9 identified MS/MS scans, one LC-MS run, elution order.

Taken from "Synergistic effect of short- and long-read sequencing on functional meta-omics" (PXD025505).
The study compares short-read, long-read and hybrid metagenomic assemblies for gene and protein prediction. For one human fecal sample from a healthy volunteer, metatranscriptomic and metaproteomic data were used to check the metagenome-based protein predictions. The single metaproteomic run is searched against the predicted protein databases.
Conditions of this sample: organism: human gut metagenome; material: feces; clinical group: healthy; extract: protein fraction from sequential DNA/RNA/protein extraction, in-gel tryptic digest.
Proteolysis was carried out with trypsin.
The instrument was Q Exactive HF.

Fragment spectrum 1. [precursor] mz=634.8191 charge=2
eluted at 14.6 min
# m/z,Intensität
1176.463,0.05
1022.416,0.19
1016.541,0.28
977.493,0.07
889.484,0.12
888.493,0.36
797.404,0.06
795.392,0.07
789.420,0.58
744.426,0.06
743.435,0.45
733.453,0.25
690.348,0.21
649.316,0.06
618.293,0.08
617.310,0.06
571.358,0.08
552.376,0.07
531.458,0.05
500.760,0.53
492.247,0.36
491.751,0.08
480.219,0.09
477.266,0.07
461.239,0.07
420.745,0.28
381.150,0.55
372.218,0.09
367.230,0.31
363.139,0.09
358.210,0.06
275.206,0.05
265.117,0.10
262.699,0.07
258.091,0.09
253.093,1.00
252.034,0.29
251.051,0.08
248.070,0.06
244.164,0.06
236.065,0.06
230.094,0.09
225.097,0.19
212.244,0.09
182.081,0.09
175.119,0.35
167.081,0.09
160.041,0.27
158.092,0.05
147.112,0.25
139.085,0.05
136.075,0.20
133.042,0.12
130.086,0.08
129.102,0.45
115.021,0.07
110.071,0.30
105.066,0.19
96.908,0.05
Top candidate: DHQVVQTTANR [very high, 99%]
Elemental formula: C51H85N19O19
Matched intensity: 39%
Order taken from the database: D1-H2, Q6-T7, T8-N10
Peak identities: 253.09 b2 | 789.42 y7 | 381.15 b3 | 888.49 y8 | 175.12 y1 | 110.07 immonium H | 1016.54 y9 | 690.35 y6 | 225.10 a2 | 363.14 b3-H2O | 480.22 b4 | 461.24 y4 | 158.09 y1-NH3

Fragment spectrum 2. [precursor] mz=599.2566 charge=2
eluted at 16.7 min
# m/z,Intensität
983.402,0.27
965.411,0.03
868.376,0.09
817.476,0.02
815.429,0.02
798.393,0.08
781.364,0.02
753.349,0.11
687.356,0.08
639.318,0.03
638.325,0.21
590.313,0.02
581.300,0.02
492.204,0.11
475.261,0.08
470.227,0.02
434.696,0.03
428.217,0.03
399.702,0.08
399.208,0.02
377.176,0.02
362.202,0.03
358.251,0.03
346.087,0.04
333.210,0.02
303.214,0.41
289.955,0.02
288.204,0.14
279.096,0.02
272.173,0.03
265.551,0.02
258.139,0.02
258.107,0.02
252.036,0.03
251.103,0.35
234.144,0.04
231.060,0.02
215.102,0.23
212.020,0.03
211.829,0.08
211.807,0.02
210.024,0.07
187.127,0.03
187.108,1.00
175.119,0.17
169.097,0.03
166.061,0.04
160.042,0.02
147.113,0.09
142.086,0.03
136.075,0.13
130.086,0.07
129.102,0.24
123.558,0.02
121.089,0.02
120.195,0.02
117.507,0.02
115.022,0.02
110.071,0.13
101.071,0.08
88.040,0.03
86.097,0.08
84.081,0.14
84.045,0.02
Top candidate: DVDDDYGDKR [very high, 99%]
Elemental formula: C48H72N14O22
Matched intensity: 63%
Order taken from the database: D1-V2, G7-D8
Peak identities: 187.11 a2 | 303.21 y2 | 251.10 DY-CO internal | 983.40 y8 | 215.10 b2 | 638.33 y5 | 175.12 y1 | 84.08 immonium K-NH3 | 136.08 immonium Y | 492.20 y8²⁺ | 753.35 y6 | 868.38 y7 | 475.26 y4 | 346.09 DDD internal | 88.04 a1 | 434.70 y7²⁺ | 231.06 DD internal | 279.10 DY internal | 377.18 y6²⁺

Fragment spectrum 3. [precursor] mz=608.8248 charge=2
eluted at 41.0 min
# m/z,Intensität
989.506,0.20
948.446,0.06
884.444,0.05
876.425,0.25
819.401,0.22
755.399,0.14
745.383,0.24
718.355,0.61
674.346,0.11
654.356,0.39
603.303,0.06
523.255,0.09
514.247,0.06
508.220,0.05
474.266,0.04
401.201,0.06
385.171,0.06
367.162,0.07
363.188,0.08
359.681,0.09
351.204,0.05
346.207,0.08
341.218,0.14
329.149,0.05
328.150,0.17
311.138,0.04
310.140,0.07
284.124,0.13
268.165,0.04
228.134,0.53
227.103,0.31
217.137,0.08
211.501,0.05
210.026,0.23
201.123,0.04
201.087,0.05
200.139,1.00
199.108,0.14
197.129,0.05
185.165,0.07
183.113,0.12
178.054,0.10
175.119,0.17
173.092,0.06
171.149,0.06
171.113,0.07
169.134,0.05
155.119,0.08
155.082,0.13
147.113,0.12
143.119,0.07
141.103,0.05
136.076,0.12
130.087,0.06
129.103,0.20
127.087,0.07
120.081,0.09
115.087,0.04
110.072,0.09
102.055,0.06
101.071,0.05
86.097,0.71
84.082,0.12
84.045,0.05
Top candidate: NIIMAAEQAQK [high, 90%]
Elemental formula: C51H89N15O17S
Matched intensity: 45%
Order taken from the database: N1-I2, A9-Q10
Peak identities: 200.14 a2 | 86.10 immonium L/I | 228.13 b2 | 876.43 y8 | 745.38 y7 | 129.10 y1-H2O | 989.51 y9 | 341.22 b3 | 147.11 y1 | 84.08 immonium K-NH3 | 674.35 y6 | 346.21 y3 | 130.09 y1-NH3 | 102.06 immonium E | 603.30 y5 | 84.05 immonium E-H2O | 101.07 immonium Q | 474.27 y4
Probably mixed in: LGPETPLAM[Oxidation]DR, charge 2, m/z 608.31; its peaks: 171.11 b2 | 175.12 y1 | 268.17 b3 | 508.22 y4 | 718.36 y6 | 819.40 y7 | 948.45 y8

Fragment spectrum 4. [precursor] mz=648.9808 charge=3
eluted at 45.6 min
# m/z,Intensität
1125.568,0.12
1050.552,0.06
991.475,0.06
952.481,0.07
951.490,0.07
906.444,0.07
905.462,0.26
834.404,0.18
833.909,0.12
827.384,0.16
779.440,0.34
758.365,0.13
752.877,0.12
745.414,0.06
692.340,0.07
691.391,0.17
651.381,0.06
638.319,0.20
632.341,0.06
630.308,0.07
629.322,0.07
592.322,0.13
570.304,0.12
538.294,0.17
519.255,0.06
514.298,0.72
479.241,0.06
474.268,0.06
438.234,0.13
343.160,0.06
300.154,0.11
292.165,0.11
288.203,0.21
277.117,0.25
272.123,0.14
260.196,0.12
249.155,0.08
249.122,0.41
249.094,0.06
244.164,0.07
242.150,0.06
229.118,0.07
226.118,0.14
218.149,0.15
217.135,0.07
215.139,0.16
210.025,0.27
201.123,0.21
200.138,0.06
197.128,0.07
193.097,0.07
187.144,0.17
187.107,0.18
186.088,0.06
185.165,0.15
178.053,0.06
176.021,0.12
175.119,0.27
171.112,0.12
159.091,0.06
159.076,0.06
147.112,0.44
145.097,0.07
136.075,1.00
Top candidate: YKDGVAYDKFEDPELR [high, 90%]
Elemental formula: C88H129N21O29
Matched intensity: 29%
Order taken from the database: Y1-K2, D3-F10, P13-E14
Peak identities: 136.08 immonium Y | 514.30 y4 | 175.12 y1 | 288.20 y2 | 827.38 y14²⁺ | 272.12 DGV internal | 758.37 y6 | 292.17 b2 | 629.32 y5 | 343.16 DGVA internal

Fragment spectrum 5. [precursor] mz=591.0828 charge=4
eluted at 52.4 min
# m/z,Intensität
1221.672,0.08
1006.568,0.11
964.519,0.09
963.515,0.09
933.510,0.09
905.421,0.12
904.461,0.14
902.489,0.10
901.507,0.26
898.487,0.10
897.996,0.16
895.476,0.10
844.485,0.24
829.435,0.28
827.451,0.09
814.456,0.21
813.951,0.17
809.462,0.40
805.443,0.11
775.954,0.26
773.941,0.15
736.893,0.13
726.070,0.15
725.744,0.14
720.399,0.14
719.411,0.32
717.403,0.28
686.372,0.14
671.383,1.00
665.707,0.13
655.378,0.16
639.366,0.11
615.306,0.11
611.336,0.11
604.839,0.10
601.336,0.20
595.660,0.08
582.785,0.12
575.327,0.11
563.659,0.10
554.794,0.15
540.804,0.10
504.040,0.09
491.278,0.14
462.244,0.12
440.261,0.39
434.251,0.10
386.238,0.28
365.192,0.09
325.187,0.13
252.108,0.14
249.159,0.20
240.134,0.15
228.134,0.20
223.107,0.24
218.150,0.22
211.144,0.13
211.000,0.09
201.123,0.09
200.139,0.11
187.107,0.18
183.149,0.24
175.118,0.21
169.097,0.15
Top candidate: VSYPINHIQNIVRPVSSAPAAK [high, 90%]
Elemental formula: C106H173N31O30
Matched intensity: 48%
Order taken from the database: V1-S2, P4-I5, N10-R13, P14-A18, P19-A20, A21-K22
Peak identities: 671.38 y19³⁺ | 809.46 y9-H2O | 440.26 RPVS internal | 719.41 y14²⁺ | 386.24 y4 | 901.51 y17²⁺ | 775.95 y15²⁺ | 844.49 y16²⁺ | 218.15 y2 | 601.34 y17³⁺ | 187.11 b2 | 655.38 y13²⁺ | 169.10 b2-H2O | 240.13 APA internal | 725.74 y20³⁺ | 325.19 PIN internal | 462.24 PINH internal | 1006.57 y19²⁺ | 200.14 y2-H2O | 575.33 PINHI internal | 365.19 INH internal | 827.45 y9 | 201.12 y2-NH3

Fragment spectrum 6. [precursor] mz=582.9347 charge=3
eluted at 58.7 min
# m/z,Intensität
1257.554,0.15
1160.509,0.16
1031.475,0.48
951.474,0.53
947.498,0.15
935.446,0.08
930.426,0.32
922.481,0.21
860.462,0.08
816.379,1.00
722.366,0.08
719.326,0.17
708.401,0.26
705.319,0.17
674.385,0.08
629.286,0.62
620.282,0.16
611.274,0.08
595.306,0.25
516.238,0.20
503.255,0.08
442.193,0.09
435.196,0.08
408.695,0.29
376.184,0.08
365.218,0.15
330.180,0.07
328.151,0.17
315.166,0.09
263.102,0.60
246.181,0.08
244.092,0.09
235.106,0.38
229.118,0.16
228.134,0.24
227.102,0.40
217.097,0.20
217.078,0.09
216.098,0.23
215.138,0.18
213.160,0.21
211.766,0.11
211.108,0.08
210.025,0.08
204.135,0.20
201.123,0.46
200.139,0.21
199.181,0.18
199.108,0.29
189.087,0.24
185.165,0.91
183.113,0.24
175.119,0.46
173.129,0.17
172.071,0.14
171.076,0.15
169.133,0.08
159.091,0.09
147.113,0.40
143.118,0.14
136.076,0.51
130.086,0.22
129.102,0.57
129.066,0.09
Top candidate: FDLNPETNPHFMER [very high, 99%]
Elemental formula: C77H111N21O24S
Matched intensity: 36%
Order taken from the database: F1-D2, H10-F11, M12-E13
Peak identities: 816.38 y6 | 629.29 y10²⁺ | 263.10 b2 | 1031.48 y8 | 175.12 y1 | 235.11 a2 | 930.43 y7 | 408.70 y6²⁺ | 516.24 y8²⁺ | 719.33 y5 | 328.15 PET internal | 620.28 y10-H2O²⁺ | 1160.51 y9 | 1257.55 y10 | 442.19 NPET internal | 376.18 b3 | 435.20 y3

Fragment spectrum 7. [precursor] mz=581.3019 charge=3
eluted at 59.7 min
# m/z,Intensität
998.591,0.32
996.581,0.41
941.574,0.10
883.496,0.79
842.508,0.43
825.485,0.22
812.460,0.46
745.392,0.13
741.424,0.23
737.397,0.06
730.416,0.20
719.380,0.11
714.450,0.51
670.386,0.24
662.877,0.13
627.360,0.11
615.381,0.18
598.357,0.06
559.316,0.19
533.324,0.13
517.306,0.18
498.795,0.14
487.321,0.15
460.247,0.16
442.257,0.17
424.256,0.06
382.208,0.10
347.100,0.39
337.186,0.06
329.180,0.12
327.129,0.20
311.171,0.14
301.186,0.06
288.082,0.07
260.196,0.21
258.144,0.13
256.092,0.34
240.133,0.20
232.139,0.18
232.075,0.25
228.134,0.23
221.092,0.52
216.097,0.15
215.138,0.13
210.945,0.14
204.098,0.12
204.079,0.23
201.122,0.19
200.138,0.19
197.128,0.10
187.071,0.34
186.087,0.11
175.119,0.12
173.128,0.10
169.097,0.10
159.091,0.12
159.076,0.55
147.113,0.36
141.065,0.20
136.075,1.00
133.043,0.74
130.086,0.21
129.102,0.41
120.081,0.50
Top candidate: DAC[Carbamidomethyl]AAGSLLAAAHTATIK [very high, 99%]
Elemental formula: C73H124N22O25S
Matched intensity: 44%
Order taken from the database: D1-A2, G6-L8, T14-T16
Peak identities: 883.50 y9 | 133.04 immonium C(cam) | 159.08 a2 | 812.46 y8 | 996.58 y10 | 129.10 y1-H2O | 347.10 b3 | 147.11 y1 | 187.07 b2 | 670.39 y6 | 741.42 y7 | 260.20 y2 | 130.09 y1-NH3 | 240.13 GSL-H2O internal | 442.26 y9²⁺ | 216.10 AGS internal | 498.80 y10²⁺ | 662.88 y14²⁺ | 533.32 y5 | 258.14 GSL internal | 329.18 AGSL internal | 627.36 y13²⁺

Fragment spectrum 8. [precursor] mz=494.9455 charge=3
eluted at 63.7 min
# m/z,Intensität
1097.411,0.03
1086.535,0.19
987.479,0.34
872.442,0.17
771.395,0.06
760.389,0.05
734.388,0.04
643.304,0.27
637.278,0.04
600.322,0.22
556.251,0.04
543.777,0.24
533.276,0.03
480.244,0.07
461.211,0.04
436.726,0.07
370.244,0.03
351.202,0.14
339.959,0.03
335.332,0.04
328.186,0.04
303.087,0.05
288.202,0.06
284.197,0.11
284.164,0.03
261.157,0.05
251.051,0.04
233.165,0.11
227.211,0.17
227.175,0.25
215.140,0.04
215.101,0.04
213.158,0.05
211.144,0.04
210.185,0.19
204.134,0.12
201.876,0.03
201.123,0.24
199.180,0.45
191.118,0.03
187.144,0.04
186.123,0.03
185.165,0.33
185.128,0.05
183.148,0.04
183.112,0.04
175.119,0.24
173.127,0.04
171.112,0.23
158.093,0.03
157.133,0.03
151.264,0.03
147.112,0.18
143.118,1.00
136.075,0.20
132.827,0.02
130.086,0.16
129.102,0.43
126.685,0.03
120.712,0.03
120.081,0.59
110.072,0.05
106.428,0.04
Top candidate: GLILVDTKYEFGK [very high, 99%]
Elemental formula: C70H111N15O20
Matched intensity: 73%
Order taken from the database: G1-L2
Peak identities: 143.12 a2 | 120.08 immonium F | 199.18 LI-CO internal | 129.10 y1-H2O | 987.48 y8 | 185.17 LV-CO internal | 643.30 y5 | 227.18 LI internal | 543.78 y9²⁺ | 171.11 b2 | 600.32 y10²⁺ | 136.08 immonium Y | 1086.54 y9 | 147.11 y1 | 872.44 y7 | 130.09 y1-NH3 | 351.20 y3 | 204.13 y2 | 284.20 b3 | 436.73 y7²⁺ | 480.24 y4 | 771.40 y6 | 213.16 LV internal | 328.19 LVD internal | 215.10 VD internal | 186.12 y2-H2O

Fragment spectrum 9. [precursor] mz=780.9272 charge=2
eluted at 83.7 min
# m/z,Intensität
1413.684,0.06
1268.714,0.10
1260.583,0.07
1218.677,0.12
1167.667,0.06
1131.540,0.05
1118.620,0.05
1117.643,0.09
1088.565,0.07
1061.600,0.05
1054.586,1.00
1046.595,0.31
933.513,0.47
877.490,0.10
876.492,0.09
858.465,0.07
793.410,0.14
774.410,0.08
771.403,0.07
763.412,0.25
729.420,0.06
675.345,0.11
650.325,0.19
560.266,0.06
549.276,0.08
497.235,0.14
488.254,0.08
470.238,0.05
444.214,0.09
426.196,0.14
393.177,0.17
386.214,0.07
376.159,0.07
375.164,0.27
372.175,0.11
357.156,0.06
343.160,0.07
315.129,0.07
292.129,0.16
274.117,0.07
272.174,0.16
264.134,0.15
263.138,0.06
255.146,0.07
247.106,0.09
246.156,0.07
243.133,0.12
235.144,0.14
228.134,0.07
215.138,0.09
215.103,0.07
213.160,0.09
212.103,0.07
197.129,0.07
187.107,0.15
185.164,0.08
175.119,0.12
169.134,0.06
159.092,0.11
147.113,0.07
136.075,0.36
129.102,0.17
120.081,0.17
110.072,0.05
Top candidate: DVQTALGILTYNPR [high, 90%]
Elemental formula: C69H113N19O22
Matched intensity: 41%
Order taken from the database: D1-V2
Peak identities: 933.51 y8 | 136.08 immonium Y | 1046.60 y9 | 375.16 YNP internal | 763.41 y6 | 650.33 y5 | 272.17 y2 | 187.11 a2 | 497.24 b5-H2O | 426.20 b4-H2O | 175.12 y1 | 1218.68 y11 | 1117.64 y10 | 444.21 b4 | 876.49 y7 | 549.28 y4 | 343.16 b3 | 386.21 y3 | 255.15 y2-NH3 | 215.10 b2